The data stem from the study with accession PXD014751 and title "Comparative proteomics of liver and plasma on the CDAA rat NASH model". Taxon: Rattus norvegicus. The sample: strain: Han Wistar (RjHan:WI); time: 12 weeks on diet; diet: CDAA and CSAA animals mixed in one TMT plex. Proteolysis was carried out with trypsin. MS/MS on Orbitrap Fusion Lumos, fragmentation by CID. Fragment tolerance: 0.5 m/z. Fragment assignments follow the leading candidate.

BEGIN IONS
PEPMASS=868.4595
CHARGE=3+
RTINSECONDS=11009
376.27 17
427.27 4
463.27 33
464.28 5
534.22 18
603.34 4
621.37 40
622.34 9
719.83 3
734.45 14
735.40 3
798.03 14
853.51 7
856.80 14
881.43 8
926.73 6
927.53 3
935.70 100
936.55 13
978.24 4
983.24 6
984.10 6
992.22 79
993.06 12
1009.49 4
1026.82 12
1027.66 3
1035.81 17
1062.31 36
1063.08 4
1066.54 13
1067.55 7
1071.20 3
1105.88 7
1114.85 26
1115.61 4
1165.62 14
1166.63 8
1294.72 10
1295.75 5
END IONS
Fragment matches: {"376.27": "y1", "463.27": "y2", "534.22": "y3", "621.37": "y4", "734.45": "y5", "881.43": "y6", "1009.49": "y7", "719.83": "y11++", "853.51": "b6", "1066.54": "b8", "1165.62": "b9", "1294.72": "b10", "798.03": "b13++", "935.70": "b15++", "992.22": "b16++", "1035.81": "b17++", "1071.20": "b18++", "1114.85": "b19++", "603.34": "y4-H2O", "1062.31": "b18-H2O++", "464.28": "y2 isotope", "622.34": "y4 isotope", "735.40": "y5 isotope", "1067.55": "b8 isotope", "1166.63": "b9 isotope", "1295.75": "b10 isotope"}
Assignment: (+229.16)-LGED(-18.01)NINVVEGNEQFISASK(+229.16) (confidence 65%); (+229.16)-LGE(-18.01)DNINVVEGNEQFISASK(+229.16) (confidence 20%)
Positional isomers that this scan does not fully resolve.
Taxon: Bos taurus
Measured neutral mass: 2602.357 Da